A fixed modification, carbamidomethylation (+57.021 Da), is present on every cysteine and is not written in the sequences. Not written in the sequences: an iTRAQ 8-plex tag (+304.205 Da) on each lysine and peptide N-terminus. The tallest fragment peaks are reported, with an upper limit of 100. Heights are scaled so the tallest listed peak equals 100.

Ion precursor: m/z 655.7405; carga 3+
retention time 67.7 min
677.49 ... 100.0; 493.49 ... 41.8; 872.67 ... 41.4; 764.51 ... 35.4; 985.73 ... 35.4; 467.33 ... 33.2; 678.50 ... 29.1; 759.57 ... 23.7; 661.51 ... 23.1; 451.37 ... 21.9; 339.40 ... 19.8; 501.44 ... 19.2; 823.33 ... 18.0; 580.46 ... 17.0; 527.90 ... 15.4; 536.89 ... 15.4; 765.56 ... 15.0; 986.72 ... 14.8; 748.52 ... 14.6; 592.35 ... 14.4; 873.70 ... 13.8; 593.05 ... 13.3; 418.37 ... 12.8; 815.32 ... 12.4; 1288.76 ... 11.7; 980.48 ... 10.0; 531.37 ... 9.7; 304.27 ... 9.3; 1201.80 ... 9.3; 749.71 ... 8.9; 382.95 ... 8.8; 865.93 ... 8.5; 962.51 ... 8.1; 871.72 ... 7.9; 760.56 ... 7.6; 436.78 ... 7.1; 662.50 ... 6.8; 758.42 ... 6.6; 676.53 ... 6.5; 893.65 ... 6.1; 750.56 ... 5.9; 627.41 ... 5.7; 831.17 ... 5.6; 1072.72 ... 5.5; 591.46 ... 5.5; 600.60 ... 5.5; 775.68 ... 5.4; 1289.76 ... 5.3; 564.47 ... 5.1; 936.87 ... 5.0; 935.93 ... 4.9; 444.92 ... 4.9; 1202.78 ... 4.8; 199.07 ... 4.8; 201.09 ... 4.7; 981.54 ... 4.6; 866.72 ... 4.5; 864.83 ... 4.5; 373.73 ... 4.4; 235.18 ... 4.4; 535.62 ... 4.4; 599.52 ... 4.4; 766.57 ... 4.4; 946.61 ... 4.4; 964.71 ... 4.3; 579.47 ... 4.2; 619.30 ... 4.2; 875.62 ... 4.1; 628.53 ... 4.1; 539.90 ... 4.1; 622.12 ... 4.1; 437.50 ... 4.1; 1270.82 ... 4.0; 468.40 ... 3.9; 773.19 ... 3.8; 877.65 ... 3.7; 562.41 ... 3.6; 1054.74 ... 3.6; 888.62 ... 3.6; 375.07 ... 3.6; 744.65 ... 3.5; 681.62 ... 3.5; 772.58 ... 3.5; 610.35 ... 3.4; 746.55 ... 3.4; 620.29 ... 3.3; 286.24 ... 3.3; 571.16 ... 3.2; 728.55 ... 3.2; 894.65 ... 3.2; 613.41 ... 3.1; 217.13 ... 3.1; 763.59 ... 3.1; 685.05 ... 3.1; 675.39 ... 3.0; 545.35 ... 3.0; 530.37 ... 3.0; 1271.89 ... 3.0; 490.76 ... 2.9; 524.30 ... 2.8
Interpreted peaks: y1 +K 451.37, y2 +I 564.47, y3 +P(+15.99) 677.49, y3(2+) 339.40, y4 +S 764.51, y4(2+) 382.95, y5 +E 893.65, y6 +S 980.48, y9(2+) +DLI 661.51, b1 +I 418.37, b2 +I 531.37, b4 +LD 759.57, b5 +L 872.67, b6 +I 985.73, b6(2+) 493.49, b7 +S 1072.72, b7(2+) 536.89, b8 +E 1201.80, b9 +S 1288.76, y4-H2O 746.55, b7-H2O 1054.74, b7-H2O(2+) 527.90, b8-H2O(2+) 592.35, b9-H2O 1270.82, y3 13C 678.50, b4 13C 760.56, y4 13C 765.56, b5 13C 873.70, y5 13C 894.65, y6 13C 981.54, b6 13C 986.72, b8 13C 1202.78, b9-H2O 13C 1271.89, b9 13C 1289.76
Candidates, best first: {"IILDLISESP(+15.99)IK": "70%", "other": "30%"}
Observed mass: 1964.200 Da

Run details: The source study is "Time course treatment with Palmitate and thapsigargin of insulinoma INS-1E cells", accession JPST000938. Sampled organism(s): Rattus rattus. Protein digestion was performed with trypsin. Data were collected with CID fragmentation on LTQ Orbitrap Velos. Low-resolution MS/MS; allow 0.5 m/z on fragment masses.